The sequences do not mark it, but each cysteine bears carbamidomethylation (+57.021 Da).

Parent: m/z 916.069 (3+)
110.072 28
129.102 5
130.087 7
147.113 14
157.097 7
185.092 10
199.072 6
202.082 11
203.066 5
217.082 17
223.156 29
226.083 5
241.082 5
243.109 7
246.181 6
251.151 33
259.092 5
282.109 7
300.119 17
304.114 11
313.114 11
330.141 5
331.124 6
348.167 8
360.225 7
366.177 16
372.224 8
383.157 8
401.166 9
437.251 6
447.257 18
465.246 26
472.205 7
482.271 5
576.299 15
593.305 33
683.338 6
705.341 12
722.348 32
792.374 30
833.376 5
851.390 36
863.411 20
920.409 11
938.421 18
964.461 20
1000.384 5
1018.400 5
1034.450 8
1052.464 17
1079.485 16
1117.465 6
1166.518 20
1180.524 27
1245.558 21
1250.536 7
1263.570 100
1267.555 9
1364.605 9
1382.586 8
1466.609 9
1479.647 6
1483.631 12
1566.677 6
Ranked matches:
1. HIDVQEESNQSDTPSDTASEESNVK (99%)
Modified residues: none
Chemical formula: C109H172N32O51
Calculated monoisotopic mass: 2745.1849 Da
Intensity explained: 94%
Cleavages seen: 23 of 24
Measured neutral mass: 2745.185 Da
What each peak is:
| m/z | ion |
|---|---|
| 110.072 | H immonium |
| 129.102 | y1-H2O |
| 130.087 | y1-NH3 |
| 147.113 | y1 |
| 157.097 | PS-CO internal |
| 185.092 | PS internal |
| 199.072 | ES-H2O internal |
| 202.082 | SN internal |
| 203.066 | SD internal |
| 217.082 | ES internal |
| 223.156 | a2 |
| 241.082 | EE-H2O internal |
| 243.109 | NQ internal |
| 246.181 | y2 |
| 251.151 | b2 |
| 259.092 | EE internal |
| 282.109 | PSD-H2O internal |
| 300.119 | PSD internal |
| 304.114 | SDT internal |
| 313.114 | ESN-H2O internal |
| 330.141 | SNQ internal |
| 331.124 | ESN internal |
| 348.167 | b3-H2O |
| 360.225 | y3 |
| 366.177 | b3 |
| 401.166 | SDTP internal |
| 437.251 | a4 |
| 447.257 | y4 |
| 465.246 | b4 |
| 472.205 | DVQE internal |
| 576.299 | y5 |
| 593.305 | b5 |
| 705.341 | y6 |
| 722.348 | b6 |
| 792.374 | y7 |
| 833.376 | b7-H2O |
| 851.390 | b7 |
| 863.411 | y8 |
| 920.409 | b8-H2O |
| 938.421 | b8 |
| 964.461 | y9 |
| 1034.450 | b9-H2O |
| 1052.464 | b9 |
| 1079.485 | y10 |
| 1166.518 | y11 |
| 1180.524 | b10 |
| 1245.558 | y12-H2O |
| 1250.536 | b11-NH3 |
| 1263.570 | y12 |
| 1267.555 | b11 |
| 1382.586 | b12 |
| 1466.609 | b13-NH3 |
| 1479.647 | y14 |
| 1483.631 | b13 |
| 1566.677 | y15 |

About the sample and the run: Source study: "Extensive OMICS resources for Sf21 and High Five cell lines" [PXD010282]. The study covers Spodoptera frugiperda and Trichoplusia ni. Recorded for this sample: strain: Sf21; material: cells; extract: tryptic peptides, high pH reversed-phase prefractionated; method: MaxQuant Andromeda peak list, HCD FTMS. enzyme=trypsin. Fragments with a clear isotope pattern were recalculated as singly charged ions.